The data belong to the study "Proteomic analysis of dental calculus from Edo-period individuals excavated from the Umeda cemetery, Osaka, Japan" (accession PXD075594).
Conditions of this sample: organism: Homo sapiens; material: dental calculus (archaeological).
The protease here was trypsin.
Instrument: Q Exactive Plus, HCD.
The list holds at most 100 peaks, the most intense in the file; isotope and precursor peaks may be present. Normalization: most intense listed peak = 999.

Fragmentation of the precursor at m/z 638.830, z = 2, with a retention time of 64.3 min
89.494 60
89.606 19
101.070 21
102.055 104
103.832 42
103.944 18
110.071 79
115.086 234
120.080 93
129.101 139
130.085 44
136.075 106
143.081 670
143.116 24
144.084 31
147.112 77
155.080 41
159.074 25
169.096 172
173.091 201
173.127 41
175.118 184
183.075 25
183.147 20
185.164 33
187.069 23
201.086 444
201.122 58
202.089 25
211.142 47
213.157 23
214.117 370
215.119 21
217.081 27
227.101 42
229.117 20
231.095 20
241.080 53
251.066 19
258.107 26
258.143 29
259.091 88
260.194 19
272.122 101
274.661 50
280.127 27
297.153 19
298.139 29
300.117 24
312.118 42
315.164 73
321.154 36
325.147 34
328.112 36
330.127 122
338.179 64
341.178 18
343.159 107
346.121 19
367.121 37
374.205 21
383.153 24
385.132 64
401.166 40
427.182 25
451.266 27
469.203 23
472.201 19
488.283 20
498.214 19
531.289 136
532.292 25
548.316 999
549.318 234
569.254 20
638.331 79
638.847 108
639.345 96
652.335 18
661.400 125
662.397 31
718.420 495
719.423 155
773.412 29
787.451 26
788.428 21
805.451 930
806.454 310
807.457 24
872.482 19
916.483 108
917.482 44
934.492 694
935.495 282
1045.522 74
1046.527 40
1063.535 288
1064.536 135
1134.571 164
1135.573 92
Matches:
  AAAEESGLPLYR [almost certain]
Formula: C56H89N15O19
Calculated mass: 1275.6459 Da
Intensity explained: 82%
Observed mass: 1275.645 Da
Residues the ladder does not order: none
Fragment assignments:
- E immonium, 102.055
- a2, 115.086
- Y immonium, 136.075
- b2, 143.081
- b2 13C, 144.084
- internal AE-CO, 173.091
- y1, 175.118
- internal AE-H2O, 183.075
- internal LP-CO, 183.147
- internal AE, 201.086
- internal AE 13C, 202.089
- internal LP, 211.142
- b3, 214.117
- b3 13C, 215.119
- internal ES, 217.081
- internal EE-CO, 231.095
- internal EE-H2O, 241.080
- internal SGL, 258.143
- internal EE, 259.091
- internal AAE, 272.122
- internal AEE-H2O, 312.118
- a4, 315.164
- y2-NH3, 321.154
- b4-H2O, 325.147
- internal EES-H2O, 328.112
- internal AEE, 330.127
- y2, 338.179
- b4, 343.159
- internal EES, 346.121
- internal PLY, 374.205
- internal AAEE, 401.166
- y3, 451.266
- b5, 472.201
- y4-NH3, 531.289
- y4-NH3 13C, 532.292
- y4, 548.316
- y4 13C, 549.318
- y5, 661.400
- y5 13C, 662.397
- y6, 718.420
- y6 13C, 719.423
- y7-NH3, 788.428
- y7, 805.451
- y7 13C, 806.454
- y7 13C2, 807.457
- y8-H2O, 916.483
- y8-H2O 13C, 917.482
- y8, 934.492
- y8 13C, 935.495
- y9-H2O, 1045.522
- y9-H2O 13C, 1046.527
- y9, 1063.535
- y9 13C, 1064.536
- y10, 1134.571
- y10 13C, 1135.573